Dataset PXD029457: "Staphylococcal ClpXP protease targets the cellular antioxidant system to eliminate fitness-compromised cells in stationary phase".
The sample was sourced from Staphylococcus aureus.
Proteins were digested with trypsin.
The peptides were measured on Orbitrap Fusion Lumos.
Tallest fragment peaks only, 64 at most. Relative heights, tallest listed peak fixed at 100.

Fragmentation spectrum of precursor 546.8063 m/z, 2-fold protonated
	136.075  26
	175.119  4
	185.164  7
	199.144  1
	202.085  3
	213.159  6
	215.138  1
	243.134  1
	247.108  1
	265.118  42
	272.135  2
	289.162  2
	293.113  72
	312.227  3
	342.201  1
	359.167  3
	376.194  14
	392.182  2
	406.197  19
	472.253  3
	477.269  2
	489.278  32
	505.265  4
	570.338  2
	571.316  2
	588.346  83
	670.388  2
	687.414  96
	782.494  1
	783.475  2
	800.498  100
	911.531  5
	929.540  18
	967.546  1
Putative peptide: YEIVVLSNR
Probability: 99%
Lower-ranked matches: none
Intensity explained: 99% | Bonds covered: 8 of 8 | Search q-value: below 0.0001 | Precursor neutral mass: 1091.598 Da
Ion assignments:
* 175.119 = y1
* 289.162 = y2
* 376.194 = y3
* 489.278 = y4
* 588.346 = y5
* 687.414 = y6
* 800.498 = y7
* 929.540 = y8
* 293.113 = b2
* 406.197 = b3
* 505.265 = b4
* 272.135 = y2-17
* 359.167 = y3-17
* 472.253 = y4-17
* 570.338 = y5-18
* 571.316 = y5-17
* 670.388 = y6-17
* 782.494 = y7-18
* 783.475 = y7-17
* 911.531 = y8-18
* 265.118 = a2
* 477.269 = a4
* 185.164 = int(IV-28)
* 199.144 = int(VV)
* 213.159 = int(IV)
* 215.138 = int(EI-28)
* 243.134 = int(EI)
* 312.227 = int(IVV)
* 342.201 = int(EIV)
* 136.075 = imm(Y)